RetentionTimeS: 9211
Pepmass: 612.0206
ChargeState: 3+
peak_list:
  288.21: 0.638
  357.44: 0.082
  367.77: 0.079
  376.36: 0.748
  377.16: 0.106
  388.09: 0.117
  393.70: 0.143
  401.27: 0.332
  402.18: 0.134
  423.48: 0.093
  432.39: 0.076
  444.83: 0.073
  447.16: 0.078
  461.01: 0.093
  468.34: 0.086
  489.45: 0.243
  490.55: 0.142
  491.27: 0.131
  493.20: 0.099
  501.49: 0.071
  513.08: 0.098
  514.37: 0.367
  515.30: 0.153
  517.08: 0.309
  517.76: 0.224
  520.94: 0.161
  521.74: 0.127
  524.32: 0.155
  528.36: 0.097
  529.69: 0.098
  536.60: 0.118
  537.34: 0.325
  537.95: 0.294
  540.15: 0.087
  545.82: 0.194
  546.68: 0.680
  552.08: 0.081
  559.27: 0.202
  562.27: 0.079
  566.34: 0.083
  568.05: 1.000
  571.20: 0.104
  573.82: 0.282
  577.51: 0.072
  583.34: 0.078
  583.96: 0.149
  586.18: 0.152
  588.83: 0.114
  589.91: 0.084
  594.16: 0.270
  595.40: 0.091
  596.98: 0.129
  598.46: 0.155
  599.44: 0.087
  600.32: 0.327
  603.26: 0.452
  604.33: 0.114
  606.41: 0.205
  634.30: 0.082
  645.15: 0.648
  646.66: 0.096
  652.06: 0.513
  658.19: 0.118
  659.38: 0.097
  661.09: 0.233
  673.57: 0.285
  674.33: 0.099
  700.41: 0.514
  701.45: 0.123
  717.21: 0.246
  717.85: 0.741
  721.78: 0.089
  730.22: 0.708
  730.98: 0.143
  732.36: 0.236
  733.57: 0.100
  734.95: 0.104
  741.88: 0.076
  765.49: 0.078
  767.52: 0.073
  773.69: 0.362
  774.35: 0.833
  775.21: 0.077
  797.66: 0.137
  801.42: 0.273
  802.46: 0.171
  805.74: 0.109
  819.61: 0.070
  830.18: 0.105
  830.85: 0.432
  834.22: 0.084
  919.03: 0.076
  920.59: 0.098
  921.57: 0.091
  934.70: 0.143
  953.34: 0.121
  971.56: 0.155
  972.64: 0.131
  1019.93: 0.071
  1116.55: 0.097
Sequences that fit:
1. (tmt)-QSTSVMGLTWLIIR (firm)
Formula: C80[13C]4H141N20[15N]O22S
Theoretical neutral mass: 1833.0385 Da
Precursor error: +0.8 ppm
Bond coverage: 10 of 13
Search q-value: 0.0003
Protein's organism: Paratrimastix pyriformis
Peaks accounted for: {"288.21": "y2", "401.27": "y3", "514.37": "y4", "700.41": "y5", "801.42": "y6", "971.56": "y8", "552.08": "y9 2+", "645.15": "y11 2+", "732.36": "b5", "461.01": "b7 2+", "517.08": "b8 2+", "568.05": "b9 2+", "661.09": "b10 2+", "717.85": "b11 2+", "774.35": "b12 2+", "830.85": "b13 2+", "1116.55": "b9-H2O", "652.06": "b10-H2O 2+", "515.30": "y4 isotope", "701.45": "y5 isotope", "802.46": "y6 isotope"}

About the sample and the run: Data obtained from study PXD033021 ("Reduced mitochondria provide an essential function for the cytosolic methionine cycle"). The sample was obtained from Paratrimastix pyriformis. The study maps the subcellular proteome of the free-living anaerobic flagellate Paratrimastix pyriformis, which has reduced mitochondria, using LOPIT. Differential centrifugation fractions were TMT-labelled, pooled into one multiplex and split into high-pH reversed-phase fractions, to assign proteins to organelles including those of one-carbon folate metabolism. Recorded for this sample: material: cells; tmt channels: differential centrifugation subcellular fractions (LOPIT). Digest: trypsin. Setup: Orbitrap Fusion, CID. Fragment masses are of low resolution, good to about 0.5 m/z.